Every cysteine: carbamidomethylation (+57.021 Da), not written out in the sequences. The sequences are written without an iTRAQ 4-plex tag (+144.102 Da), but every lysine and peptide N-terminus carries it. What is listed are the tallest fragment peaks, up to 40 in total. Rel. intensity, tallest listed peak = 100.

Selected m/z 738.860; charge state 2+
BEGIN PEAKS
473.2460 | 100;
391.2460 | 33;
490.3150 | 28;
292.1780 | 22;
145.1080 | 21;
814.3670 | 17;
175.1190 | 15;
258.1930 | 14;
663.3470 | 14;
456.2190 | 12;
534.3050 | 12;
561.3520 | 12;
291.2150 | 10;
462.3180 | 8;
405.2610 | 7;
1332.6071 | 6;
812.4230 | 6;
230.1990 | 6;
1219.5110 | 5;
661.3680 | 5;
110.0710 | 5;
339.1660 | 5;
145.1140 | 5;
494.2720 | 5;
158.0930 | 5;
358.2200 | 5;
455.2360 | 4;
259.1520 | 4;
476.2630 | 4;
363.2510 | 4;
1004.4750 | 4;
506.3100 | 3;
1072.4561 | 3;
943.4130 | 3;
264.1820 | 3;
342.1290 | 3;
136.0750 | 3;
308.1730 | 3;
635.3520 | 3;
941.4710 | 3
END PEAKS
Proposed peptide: LFEEPEDPSNR
Posterior probability: 0.99
Runners-up: none
Theoretical neutral mass: 1475.7014 Da; Residues the ladder does not order: P5-D7, P8-N10
Labelled peaks: y1 175.1190; y4 473.2460; y7 814.3670; y8 943.4130; y9 1072.4561; y10 1219.5110; b1 258.1930; b2 405.2610; b3 534.3050; b4 663.3470; b7 1004.4750; y1-NH3 158.0930; y4-H2O 455.2360; y4-NH3 456.2190; a1 230.1990; a3 506.3100; a4 635.3520; internal PED 342.1290; whole tag 145.1080

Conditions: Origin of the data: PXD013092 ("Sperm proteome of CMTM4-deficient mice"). Derived from Mus musculus. Digestion protease: trypsin. Data acquired on Q Exactive.